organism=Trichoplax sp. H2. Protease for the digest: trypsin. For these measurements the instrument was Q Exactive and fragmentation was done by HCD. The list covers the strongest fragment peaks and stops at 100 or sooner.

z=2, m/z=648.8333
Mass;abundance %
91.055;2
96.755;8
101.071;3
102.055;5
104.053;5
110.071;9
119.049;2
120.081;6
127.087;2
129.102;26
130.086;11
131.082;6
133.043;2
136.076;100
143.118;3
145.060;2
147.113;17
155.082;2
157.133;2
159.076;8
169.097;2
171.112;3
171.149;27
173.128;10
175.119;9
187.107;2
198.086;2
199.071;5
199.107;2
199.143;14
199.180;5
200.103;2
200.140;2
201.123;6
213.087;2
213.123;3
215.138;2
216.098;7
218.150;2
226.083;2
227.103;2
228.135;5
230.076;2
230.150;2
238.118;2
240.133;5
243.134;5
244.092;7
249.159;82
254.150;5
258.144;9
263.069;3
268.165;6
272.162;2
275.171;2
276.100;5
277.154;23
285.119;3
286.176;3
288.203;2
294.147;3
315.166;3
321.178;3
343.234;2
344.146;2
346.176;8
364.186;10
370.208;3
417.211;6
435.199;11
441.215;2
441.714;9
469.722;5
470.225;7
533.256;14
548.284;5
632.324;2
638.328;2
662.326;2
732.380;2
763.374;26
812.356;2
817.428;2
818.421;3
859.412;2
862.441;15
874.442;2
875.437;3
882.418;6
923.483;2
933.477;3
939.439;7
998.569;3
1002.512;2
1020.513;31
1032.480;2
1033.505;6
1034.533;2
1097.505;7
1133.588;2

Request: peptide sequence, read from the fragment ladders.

A neutral mass of 1295.652 Da follows from the precursor at m/z 648.8333 with charge 2+.

y series read C-terminus first; origin at water plus a proton (19.018):
y1 147.113: +128.095 = K
y2 275.171: +128.058 = Q
y3 435.199: +160.028 = C(+57.02)
y4 548.284: +113.085 = L/I
y5 662.326: +114.042 = N
y6 763.374: +101.048 = T
y7 862.441: +99.067 = V
y8 933.477: +71.036 = A
y9 1020.513: +87.036 = S
y10 1133.588: +113.075 = L/I
Last y ion to whole peptide (MH+): 163.07 = Y

The b series goes from the N-terminus, and its starting value is a proton (1.007):
b2 277.154: +276.147 = perhaps L/I + Y (order unknown)
b3 364.186: +87.032 = S

Match = YLSAVTNLC[Carbamidomethyl]QK, mass (calc.) = 1295.654 Da. Note that the steps do not separate L from I.

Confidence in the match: 0.99
Annotation: y1+ 147.113, y2+ 275.171, y3+ 435.199, y4+ 548.284, y5+ 662.326, y6+ 763.374, y7+ 862.441, y8+ 933.477, y9+ 1020.513, y10+ 1133.588, b2+ 277.154, b3+ 364.186, y1-H2O+ 129.102, y1-NH3+ 130.086, y2-NH3+ 258.144, y9-H2O+ 1002.512, b3-H2O+ 346.176, b4-H2O+ 417.211, a2+ 249.159, int. SA-CO 131.082, int. AV-CO 143.118, int. SA 159.076, int. AV 171.112, int. LS-CO 173.128, int. TN-H2O 198.086, int. NL-CO 200.140, int. LS 201.123, int. TN 216.098, int. NL 228.135, int. LSA-H2O 254.150, int. LSA 272.162, int. VTN 315.166, Imm-Q 101.071, Imm-C(cam) 133.043, Imm-Y 136.076